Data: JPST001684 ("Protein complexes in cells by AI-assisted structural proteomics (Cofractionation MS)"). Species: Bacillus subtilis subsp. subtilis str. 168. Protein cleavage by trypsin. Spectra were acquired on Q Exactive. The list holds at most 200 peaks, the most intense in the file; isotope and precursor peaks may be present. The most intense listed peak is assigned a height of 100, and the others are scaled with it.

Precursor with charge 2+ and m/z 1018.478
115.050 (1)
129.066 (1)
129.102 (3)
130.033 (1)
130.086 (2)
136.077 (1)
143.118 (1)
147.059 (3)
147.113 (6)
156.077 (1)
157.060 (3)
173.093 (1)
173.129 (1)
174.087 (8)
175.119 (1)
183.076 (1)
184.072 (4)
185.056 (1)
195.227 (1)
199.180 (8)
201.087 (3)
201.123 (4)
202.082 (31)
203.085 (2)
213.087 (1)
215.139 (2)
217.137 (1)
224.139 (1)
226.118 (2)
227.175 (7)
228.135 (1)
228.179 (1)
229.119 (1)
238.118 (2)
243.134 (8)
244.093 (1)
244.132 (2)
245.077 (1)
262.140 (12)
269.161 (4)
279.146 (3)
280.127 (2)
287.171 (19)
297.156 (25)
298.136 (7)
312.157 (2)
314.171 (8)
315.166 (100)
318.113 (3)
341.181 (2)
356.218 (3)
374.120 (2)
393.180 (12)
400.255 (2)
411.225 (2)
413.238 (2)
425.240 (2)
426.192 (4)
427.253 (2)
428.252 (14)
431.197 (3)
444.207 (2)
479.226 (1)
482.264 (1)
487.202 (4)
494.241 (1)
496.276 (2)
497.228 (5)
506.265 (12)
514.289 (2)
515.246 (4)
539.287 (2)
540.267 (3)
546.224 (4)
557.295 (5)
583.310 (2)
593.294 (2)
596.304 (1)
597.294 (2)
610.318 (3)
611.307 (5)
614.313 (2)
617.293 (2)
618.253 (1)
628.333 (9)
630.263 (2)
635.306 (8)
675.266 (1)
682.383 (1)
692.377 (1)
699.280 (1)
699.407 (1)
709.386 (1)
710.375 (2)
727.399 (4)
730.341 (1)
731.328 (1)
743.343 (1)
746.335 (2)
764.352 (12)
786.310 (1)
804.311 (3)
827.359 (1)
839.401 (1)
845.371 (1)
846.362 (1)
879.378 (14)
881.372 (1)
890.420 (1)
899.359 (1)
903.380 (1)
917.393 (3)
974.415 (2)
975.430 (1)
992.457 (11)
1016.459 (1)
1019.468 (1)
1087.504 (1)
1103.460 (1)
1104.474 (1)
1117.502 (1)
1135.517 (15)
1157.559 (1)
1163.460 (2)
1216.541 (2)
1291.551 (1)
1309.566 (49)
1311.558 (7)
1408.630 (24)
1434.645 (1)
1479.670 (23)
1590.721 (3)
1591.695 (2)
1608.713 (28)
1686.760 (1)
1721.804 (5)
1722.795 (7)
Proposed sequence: NSLIEAVC[+71.0371]E[+14.0157]LDEELMDK (low)
Peak identities:
147.113: y1
262.140: y2
393.180: y3
506.265: y4
635.306: y5
764.352: y6
879.378: y7
992.457: y8
1135.517: y9
1309.566: y10
1408.630: y11
1479.670: y12
1608.713: y13
1721.804: y14
202.082: b2
315.166: b3
428.252: b4
557.295: b5
628.333: b6
727.399: b7
129.102: y1-H2O
130.086: y1-NH3
244.132: y2-H2O
617.293: y5-H2O
746.335: y6-H2O
975.430: y8-NH3
1117.502: y9-H2O
1291.551: y10-H2O
731.328: y12-H2O^2
1591.695: y13-NH3
184.072: b2-H2O
185.056: b2-NH3
297.156: b3-H2O
298.136: b3-NH3
411.225: b4-NH3
539.287: b5-H2O
540.267: b5-NH3
610.318: b6-H2O
611.307: b6-NH3
709.386: b7-H2O
710.375: b7-NH3
174.087: a2
287.171: a3
400.255: a4
699.407: a7
173.093: internal EA-CO
173.129: internal SL-CO
183.076: internal EA-H2O
199.180: internal LI-CO
201.087: internal EA
201.123: internal SL
215.139: internal IE-CO
227.175: internal LI
229.119: internal LD
243.134: internal IE
245.077: internal DE
314.171: internal IEA
318.113: internal C[+71.0371]E[+14.0157]
356.218: internal LIE
374.120: internal DEE
413.238: internal IEAV
427.253: internal LIEA
431.197: internal C[+71.0371]E[+14.0157]L
487.202: internal LDEE
546.224: internal C[+71.0371]E[+14.0157]LD
203.085: b2 13C
228.179: internal LI 13C
1722.795: y14 13C